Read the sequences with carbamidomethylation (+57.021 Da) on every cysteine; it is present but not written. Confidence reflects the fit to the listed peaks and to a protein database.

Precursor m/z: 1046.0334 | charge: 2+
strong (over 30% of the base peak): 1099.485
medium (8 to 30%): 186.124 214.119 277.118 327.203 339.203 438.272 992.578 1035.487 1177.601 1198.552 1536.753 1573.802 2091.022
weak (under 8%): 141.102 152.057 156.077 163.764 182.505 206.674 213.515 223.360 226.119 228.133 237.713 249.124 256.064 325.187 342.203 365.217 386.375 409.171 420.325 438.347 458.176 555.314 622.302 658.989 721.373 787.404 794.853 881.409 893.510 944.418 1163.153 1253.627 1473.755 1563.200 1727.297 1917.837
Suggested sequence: NVLLDPQLVP[+15.9949]GGGASEMAVAH
Estimated probability: 50%
Lower-ranked matches: NVLLDPQLVPGGGASEM[+15.9949]AVAH (35%); another sequence or form (15%)
Same sequence; the site is what is uncertain.
Protein match: T-complex protein 1 subunit gamma (Cct3, P80318) | Organism: Mus musculus | Measured neutral mass: 2090.052 Da
Identified fragments, taking the likeliest candidate: {"1099.49": "y12", "327.20": "b3", "1536.75": "y16", "214.12": "b2", "992.58": "b9", "339.20": "int(PQL)", "186.12": "a2", "438.27": "int(PQLV)", "1198.55": "y13", "226.12": "int(PQ)", "342.20": "int(LLD)", "893.51": "b8", "156.08": "y1", "555.31": "b5"}

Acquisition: Sample origin: Mus musculus. Sample details: material: RNA pull-down eluate from differentiated neuronal cell lysate; extract: desthiobiotinylated RNA affinity purification. Protein digestion was performed with trypsin. MS instrument: Q Exactive HF. Fragment m/z values are singly charged equivalents where a charge could be assigned, and as recorded otherwise.